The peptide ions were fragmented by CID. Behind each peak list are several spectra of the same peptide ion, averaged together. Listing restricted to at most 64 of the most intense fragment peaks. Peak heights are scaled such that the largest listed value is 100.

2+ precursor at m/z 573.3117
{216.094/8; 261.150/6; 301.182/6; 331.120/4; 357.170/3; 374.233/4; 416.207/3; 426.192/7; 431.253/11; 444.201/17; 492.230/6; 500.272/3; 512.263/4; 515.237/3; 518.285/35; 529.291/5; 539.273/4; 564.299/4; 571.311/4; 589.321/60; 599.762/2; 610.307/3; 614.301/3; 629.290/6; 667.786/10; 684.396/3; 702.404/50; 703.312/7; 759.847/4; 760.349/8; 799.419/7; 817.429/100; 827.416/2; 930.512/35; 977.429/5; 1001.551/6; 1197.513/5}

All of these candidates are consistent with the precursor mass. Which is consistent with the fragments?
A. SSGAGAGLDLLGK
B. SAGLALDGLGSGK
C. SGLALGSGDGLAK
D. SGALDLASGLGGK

D
Matching b and y ions: 0 for A, 4 for B, 2 for C and 11 for D.

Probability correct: 99%
Fragment matches: y9 817.43, y7 589.32, y8 702.40, y10 930.51, y6 518.29, b5 444.20, y5 431.25, b3 216.09, b5-H2O 426.19, y9-H2O 799.42, y3 261.15, y11 1001.55, y4 374.23, parent-H2O^2 564.30, y7-H2O 571.31, b6-H2O 539.27, b7-H2O 610.31, int. GALD 357.17, a5 416.21, y6-H2O 500.27, y8-H2O 684.40